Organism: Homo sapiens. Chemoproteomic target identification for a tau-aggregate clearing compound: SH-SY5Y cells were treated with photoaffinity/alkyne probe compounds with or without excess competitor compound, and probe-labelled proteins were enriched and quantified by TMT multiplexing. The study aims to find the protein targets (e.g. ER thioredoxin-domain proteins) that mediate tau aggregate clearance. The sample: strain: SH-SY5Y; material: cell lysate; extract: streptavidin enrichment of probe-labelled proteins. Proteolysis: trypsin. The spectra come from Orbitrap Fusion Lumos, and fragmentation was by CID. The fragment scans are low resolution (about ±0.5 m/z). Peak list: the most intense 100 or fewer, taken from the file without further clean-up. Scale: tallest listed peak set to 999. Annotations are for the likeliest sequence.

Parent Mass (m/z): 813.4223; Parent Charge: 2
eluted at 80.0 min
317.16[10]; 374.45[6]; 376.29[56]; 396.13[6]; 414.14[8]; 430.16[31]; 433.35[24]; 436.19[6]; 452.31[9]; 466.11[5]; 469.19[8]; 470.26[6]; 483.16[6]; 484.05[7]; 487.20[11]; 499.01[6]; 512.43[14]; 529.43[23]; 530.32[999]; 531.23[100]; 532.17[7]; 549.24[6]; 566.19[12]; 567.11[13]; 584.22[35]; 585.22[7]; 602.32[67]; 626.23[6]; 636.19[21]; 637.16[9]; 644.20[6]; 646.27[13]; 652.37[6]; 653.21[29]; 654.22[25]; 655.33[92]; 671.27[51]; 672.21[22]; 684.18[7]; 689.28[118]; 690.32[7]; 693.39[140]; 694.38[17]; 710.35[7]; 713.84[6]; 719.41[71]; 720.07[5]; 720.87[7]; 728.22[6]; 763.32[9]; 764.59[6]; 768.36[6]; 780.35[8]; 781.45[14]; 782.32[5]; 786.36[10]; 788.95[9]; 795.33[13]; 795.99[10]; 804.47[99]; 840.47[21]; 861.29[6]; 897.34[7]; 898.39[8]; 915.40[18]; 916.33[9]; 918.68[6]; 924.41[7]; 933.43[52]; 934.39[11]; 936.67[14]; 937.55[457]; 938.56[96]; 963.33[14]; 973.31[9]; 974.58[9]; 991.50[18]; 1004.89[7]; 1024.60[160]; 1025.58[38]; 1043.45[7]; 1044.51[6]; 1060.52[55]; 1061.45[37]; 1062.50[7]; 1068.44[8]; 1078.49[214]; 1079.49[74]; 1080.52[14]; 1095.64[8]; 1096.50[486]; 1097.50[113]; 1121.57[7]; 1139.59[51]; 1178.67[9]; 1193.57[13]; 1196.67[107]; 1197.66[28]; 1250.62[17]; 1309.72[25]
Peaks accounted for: [(530.32, "y3"), (1096.50, "b10"), (937.55, "y6"), (1078.49, "b10-H2O"), (1024.60, "y7"), (693.39, "y4"), (689.28, "b7"), (1097.50, "b10 M+1"), (1196.67, "y9"), (531.23, "y3 M+1"), (804.47, "prec-H2O²⁺"), (938.56, "y6 M+1"), (655.33, "y10²⁺"), (719.41, "y11²⁺"), (602.32, "b6"), (376.29, "y1"), (933.43, "b9"), (671.27, "b7-H2O"), (1139.59, "y8"), (1025.58, "y7 M+1"), (584.22, "b6-H2O"), (430.16, "b4"), (1197.66, "y9 M+1"), (1309.72, "y10"), (433.35, "y2"), (840.47, "y5"), (694.38, "y4 M+1"), (934.39, "b9 M+1"), (690.32, "b7 M+1")]
Interpretation: TSQLGDSPFYPGK[TMT6plex]
How sure: 99%
Modifications: a TMT 6/10/11-plex tag on K13
Bonds covered: 11 of 12
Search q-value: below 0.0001
From protein: Nuclear pore complex protein Nup153 (NUP153, P49790)
Taxon: Homo sapiens